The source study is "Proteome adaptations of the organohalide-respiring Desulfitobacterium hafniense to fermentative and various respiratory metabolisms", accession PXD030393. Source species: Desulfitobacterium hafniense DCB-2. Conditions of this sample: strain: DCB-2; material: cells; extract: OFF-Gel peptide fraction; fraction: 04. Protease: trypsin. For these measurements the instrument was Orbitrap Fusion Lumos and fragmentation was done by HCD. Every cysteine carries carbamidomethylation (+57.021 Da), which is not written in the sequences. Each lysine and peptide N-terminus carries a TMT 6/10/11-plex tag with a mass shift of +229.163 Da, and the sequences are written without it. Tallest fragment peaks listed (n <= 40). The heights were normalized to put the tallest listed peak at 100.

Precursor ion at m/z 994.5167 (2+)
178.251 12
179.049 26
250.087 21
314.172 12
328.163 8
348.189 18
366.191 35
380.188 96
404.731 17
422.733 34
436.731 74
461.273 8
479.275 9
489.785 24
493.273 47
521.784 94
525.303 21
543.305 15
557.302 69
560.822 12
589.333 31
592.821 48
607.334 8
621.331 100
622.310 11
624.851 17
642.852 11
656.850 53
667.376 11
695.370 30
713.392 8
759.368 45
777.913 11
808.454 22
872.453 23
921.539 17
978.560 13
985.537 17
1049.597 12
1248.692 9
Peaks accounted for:
- y1, 179.049
- y2, 250.087
- b4, 622.310
- b5, 759.368
- b6, 872.453
- b7, 985.537
- b9++, 557.302
- b10++, 592.821
- b11++, 621.331
- b12++, 656.850
- b13++, 713.392
- b14++, 777.913
- b5-CH4SO, 695.370
- b6-CH4SO, 808.454
- b7-CH4SO, 921.539
- b8-CH4SO, 978.560
- b9-CH4SO, 1049.597
- b12-CH4SO, 1248.692
- internal AIE, 314.172
Best match: SM[Oxidation]TGHLLGAAGAIEAIAC
Estimated confidence: confident, 98%
Modifications: oxidation on M2
Theoretical neutral mass: 1987.0070 Da
Mass error: +6.0 ppm
Explained intensity: 48%
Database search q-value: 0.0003
Peptide ends: one end was not made by the enzyme